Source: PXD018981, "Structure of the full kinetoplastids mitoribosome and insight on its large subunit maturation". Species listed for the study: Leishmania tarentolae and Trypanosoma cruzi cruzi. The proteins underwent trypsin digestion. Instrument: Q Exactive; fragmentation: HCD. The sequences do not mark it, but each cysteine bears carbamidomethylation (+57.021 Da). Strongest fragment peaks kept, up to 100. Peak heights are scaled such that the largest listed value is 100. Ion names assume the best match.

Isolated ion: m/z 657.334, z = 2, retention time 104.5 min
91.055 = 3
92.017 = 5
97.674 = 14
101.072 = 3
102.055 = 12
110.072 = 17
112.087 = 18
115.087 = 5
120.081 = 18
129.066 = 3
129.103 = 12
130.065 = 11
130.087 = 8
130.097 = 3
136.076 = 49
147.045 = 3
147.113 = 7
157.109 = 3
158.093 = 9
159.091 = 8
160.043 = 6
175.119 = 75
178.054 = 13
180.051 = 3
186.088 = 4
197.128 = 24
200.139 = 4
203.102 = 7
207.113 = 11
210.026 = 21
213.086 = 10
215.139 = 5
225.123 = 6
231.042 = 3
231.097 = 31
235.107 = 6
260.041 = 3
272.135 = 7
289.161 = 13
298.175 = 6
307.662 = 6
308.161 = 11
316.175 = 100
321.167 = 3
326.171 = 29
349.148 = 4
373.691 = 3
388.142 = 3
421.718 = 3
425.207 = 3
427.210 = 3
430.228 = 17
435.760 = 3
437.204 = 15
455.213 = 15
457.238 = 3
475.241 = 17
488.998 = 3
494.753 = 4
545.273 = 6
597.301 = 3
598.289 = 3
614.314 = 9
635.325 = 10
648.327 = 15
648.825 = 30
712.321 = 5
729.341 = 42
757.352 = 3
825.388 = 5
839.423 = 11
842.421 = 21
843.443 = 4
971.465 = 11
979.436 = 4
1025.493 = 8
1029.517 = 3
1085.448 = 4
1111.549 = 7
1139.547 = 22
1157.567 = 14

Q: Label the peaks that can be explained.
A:
y(1)	175.119
y(2)	289.161
y(3)	475.241
y(5)^2	373.691
y(6)^2	430.228
y(7)^2	494.753
y(8)^2	545.273
b(2)	225.123
b(3)	326.171
b(4)	455.213
b(7)	839.423
b(8)	1025.493
b(9)	1139.547
y(1)-18	157.109
y(1)-17	158.093
y(2)-17	272.135
y(4)-17	614.314
y(5)-17	729.341
y(6)-17	842.421
y(6)-17^2	421.718
y(7)-17	971.465
b(2)-18	207.113
b(3)-18	308.161
b(4)-18	437.204
a(2)	197.128
a(3)	298.175
a(9)	1111.549
p-18^2	648.327
p-17^2	648.825
int TE-28	203.102
int TE-18	213.086
int IT	215.139
int TE	231.097
imm Q	101.072
imm E	102.055
imm R-17	112.087
imm W	159.091

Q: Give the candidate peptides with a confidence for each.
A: [-17.0265]-QITEIDRWNR
Est. probability: 0.99
Lower-ranked matches: n/a

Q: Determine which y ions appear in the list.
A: y1, y2, y3, y5, y6, y7 and y8.

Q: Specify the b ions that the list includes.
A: b2, b3, b4, b7, b8 and b9.